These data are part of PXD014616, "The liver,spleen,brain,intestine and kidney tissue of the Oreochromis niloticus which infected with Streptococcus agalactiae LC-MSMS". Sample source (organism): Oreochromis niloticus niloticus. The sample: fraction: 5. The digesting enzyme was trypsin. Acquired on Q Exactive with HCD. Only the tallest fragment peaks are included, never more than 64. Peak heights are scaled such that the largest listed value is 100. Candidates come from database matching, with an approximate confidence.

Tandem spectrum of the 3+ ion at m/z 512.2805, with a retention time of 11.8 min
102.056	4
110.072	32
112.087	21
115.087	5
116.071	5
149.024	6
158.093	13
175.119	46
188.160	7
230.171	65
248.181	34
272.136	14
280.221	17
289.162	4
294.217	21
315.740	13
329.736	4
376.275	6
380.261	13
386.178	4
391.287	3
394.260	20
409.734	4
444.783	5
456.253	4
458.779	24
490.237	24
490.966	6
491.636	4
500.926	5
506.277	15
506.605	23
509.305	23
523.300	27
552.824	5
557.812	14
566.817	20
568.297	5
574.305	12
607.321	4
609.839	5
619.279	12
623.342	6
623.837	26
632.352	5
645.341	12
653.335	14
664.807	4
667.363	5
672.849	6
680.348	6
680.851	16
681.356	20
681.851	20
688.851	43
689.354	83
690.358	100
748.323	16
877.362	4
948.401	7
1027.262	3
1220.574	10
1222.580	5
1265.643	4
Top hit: (+229.16)-K(+229.16)AEEESNNR - near certain
PTMs: a TMT 6/10/11-plex tag on the N-terminus and a TMT 6/10/11-plex tag on K1 | Elemental formula: C57[13C]8H109N17[15N]2O23 | Error: +2.9 ppm | Explained intensity: 42% | Backbone bonds with an ion: 8 of 8 | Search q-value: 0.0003 | Protein match: Golgin B1 (GOLGB1, A0A669CT54) | Position in protein: 2397-2405 | Organism: Oreochromis niloticus | Observed mass: 1533.820 Da
Annotated peaks:
y1 175.119
y2 289.162
y4 490.237
y5 619.279
y6 748.323
y7 877.362
y8 948.401
b1(2+) 294.217
b2(2+) 329.736
b3(2+) 394.260
b4(2+) 458.779
b5(2+) 523.300
b6(2+) 566.817
b7(2+) 623.837
y1-NH3 158.093
y2-NH3 272.136
y3-NH3 386.178
b6-H2O(2+) 557.812
prec-H2O(3+) 506.277
prec-NH3(3+) 506.605
imm(E) 102.056
imm(R-NH3) 112.087
intact tag 230.171